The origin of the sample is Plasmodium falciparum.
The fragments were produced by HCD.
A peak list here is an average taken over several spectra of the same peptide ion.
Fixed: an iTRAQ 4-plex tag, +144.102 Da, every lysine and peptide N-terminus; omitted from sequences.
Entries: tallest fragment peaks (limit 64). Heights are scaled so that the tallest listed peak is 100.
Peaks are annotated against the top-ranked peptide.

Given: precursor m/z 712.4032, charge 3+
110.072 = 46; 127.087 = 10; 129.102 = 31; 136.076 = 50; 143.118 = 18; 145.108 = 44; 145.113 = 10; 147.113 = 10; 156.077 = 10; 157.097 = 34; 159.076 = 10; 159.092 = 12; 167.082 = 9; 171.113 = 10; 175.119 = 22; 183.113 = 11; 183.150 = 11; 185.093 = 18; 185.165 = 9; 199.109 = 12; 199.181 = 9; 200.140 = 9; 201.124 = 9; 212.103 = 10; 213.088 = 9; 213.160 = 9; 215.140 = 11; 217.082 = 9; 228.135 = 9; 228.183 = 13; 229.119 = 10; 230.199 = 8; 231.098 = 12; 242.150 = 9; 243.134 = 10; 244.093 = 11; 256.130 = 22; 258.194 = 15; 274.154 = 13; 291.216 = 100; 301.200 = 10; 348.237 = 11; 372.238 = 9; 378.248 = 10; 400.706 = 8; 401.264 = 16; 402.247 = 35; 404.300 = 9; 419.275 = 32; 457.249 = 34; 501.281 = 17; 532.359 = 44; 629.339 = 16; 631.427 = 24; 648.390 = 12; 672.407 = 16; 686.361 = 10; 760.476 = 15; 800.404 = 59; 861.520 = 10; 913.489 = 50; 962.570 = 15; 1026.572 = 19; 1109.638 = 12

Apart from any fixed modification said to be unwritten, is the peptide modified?
Nope.

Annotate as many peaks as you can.
291.216 (y1); 419.275 (y2); 532.359 (y3); 631.427 (y4); 760.476 (y5); 861.520 (y6); 962.570 (y7); 1109.638 (y8); 258.194 (b1); 372.238 (b2); 501.281 (b3); 629.339 (b4); 686.361 (b5); 800.404 (b6); 913.489 (b7); 1026.572 (b8); 401.264 (y2-H2O); 402.247 (y2-NH3); 230.199 (a1); 185.165 (int. VI-CO); 200.140 (int. NL-CO); 201.124 (int. EV-CO); 213.088 (int. TE-H2O); 213.160 (int. VI); 228.135 (int. NL); 229.119 (int. EV); 231.098 (int. TE); 242.150 (int. IQ); 244.093 (int. NE); 145.108 (whole tag)

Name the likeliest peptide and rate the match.
LNEQGNLLFTTEVIQK (confident, 99%)